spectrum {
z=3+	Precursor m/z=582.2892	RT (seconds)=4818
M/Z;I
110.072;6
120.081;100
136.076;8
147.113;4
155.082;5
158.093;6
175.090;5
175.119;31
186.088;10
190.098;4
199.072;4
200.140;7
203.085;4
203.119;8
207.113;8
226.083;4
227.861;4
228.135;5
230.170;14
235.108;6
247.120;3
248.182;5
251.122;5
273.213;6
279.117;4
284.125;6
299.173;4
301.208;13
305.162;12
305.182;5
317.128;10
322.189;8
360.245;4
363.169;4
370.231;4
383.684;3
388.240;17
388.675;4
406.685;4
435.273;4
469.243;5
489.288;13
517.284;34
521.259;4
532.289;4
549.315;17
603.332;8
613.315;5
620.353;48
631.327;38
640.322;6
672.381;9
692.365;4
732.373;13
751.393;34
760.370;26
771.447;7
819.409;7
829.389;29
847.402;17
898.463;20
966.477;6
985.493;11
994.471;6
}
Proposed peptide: (+229.16)-ASENESFMANIFR
Probability correct: 0.99
Precursor mass error: +0.3 ppm; Share of listed intensity explained: 84%; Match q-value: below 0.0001; Precursor neutral mass: 1743.846 Da
Peak identities: 175.119 = y1; 322.189 = y2; 435.273 = y3; 549.315 = y4; 620.353 = y5; 751.393 = y6; 898.463 = y7; 985.493 = y8; 301.208 = b1; 388.240 = b2; 517.284 = b3; 631.327 = b4; 760.370 = b5; 847.402 = b6; 994.471 = b7; 158.093 = y1-17; 305.162 = y2-17; 532.289 = y4-17; 603.332 = y5-17; 370.231 = b2-18; 613.315 = b4-18; 829.389 = b6-18; 273.213 = a1; 360.245 = a2; 489.288 = a3; 732.373 = a5; 819.409 = a6; 966.477 = a7; 175.090 = int. MA-28; 186.088 = int. AN; 200.140 = int. NI-28; 203.085 = int. MA; 207.113 = int. SF-28; 228.135 = int. NI; 235.108 = int. SF; 251.122 = int. FM-28; 279.117 = int. FM; 299.173 = int. ANI; 317.128 = int. MAN; 120.081 = imm(F); 230.170 = cleaved tag

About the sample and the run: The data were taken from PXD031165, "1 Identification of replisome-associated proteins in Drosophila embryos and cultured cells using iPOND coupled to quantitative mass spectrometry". Material from Drosophila melanogaster was analysed. Experimental condition: extract: iPOND streptavidin pull-down of EdU-labelled nascent chromatin; multiplexed conditions: EdU pulse and thymidine chase replicates. Cleavage enzyme: trypsin. Peptide fragmentation: HCD.